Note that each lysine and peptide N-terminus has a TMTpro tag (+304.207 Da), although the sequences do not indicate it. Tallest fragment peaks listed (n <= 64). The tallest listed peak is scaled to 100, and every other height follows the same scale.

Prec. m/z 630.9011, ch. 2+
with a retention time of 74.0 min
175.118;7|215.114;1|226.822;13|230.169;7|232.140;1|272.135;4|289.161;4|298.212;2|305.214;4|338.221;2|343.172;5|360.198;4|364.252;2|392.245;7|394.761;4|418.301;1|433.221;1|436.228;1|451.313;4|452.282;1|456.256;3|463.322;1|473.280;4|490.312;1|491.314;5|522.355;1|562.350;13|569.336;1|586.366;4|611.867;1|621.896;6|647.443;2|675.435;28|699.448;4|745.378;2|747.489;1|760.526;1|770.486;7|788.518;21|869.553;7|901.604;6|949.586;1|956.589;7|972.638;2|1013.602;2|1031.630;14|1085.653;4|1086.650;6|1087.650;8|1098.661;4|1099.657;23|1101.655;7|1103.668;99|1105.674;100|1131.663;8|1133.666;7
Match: SVALILAGGR
Estimated probability: 99%
Mass error: -0.8 ppm | Intensity explained: 33% | Bonds covered: 9 of 9 | Neutral mass: 1259.788 Da | Residues whose order the peaks leave open: none
Fragment assignments:
175.12  y1
215.11  y2-17
232.14  y2
272.14  y3-17
289.16  y3
298.21  internal ALI
305.21  cleaved tag
343.17  y4-17
360.20  y4
364.25  a1
392.25  b1
456.26  y5-17
463.32  a2
473.28  y5
491.31  b2
562.35  b3
569.34  y6-17
586.37  y6
621.90  precursor-18^2
647.44  a4
675.44  b4
699.45  y7
760.53  a5
770.49  y8
788.52  b5
869.55  y9
901.60  b6
972.64  b7

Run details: Protease: trypsin. The experiment used Orbitrap Fusion Lumos as its mass spectrometer.